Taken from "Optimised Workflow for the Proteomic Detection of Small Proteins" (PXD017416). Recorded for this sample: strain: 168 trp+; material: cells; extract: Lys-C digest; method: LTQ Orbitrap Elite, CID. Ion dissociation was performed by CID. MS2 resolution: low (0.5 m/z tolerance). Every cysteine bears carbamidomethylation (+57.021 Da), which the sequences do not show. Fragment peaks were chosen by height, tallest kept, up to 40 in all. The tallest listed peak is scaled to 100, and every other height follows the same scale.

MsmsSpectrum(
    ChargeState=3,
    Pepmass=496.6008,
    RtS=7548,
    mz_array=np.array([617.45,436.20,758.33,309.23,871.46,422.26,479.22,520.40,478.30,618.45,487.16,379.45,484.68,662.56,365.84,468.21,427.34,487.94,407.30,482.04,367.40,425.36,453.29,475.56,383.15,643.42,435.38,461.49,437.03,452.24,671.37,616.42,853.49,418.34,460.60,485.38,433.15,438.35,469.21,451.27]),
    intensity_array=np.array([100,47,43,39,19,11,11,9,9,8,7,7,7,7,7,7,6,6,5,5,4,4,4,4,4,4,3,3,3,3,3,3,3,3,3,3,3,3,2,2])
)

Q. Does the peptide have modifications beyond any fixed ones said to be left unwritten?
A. No, none.

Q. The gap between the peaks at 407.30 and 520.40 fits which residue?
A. The separation is 113.10, consistent with leucine or isoleucine (L/I) at residue mass 113.08.

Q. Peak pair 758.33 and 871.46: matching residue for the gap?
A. The spacing comes out at 113.13. That corresponds to leucine or isoleucine (L/I), residue mass 113.08.

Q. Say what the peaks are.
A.
y3 +FLK	407.30
y4 +L	520.40
y5 +P	617.45
y5^2	309.23
y6^2 +L	365.84
b6	643.42
b7 +D	758.33
b8 +L	871.46
b8^2	436.20
b12^2	671.37

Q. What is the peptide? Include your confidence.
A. DHVSFGDLPLFLK - 99%

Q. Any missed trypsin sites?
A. No, none.